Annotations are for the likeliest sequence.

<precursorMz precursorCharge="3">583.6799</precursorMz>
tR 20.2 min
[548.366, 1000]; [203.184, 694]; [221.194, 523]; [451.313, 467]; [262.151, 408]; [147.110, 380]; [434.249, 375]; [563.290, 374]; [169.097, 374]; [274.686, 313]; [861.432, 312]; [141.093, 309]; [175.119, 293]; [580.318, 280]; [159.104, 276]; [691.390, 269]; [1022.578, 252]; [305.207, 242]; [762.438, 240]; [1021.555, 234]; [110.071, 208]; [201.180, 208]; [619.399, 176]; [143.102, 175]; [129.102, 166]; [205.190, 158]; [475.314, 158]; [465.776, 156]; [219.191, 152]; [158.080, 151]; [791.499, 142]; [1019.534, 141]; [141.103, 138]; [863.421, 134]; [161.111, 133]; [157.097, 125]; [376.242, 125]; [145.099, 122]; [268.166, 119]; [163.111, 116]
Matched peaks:
y1 +K[iTRAQ8plex] 451.313
y2 +P 548.366
y2++ 274.686
y3 +A 619.399
b3 +EEK[iTRAQ8plex] 691.390
cleaved tag 305.207
Peptide candidates:
  EEK[iTRAQ8plex]PAVTAAPK[iTRAQ8plex]: 0.99
Mods: an iTRAQ 8-plex tag on K3 and an iTRAQ 8-plex tag on K11
Elemental formula: C64[13C]14H133N19[15N]2O23
Mass error: -6.6 ppm
Backbone bonds with an ion: 4 of 10
Precursor neutral mass: 1748.018 Da

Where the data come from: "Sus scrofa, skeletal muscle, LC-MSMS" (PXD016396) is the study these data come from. The specimen is from Sus scrofa domesticus. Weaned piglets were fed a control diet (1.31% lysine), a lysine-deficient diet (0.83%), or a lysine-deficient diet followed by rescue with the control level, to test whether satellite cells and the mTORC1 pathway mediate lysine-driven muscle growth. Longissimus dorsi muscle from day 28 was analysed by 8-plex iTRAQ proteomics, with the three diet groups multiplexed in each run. The sample: run type: fraction series; strain: Duroc x Landrace x Large White crossbred; material: longissimus dorsi skeletal muscle; multiplexed diets: control (1.31% lysine), lysine deficiency (0.83% lysine), lysine rescue, pooled reference; fraction: 8. Protein cleavage by trypsin. The mass spectrometer used was Orbitrap Fusion, with HCD as the fragmentation method.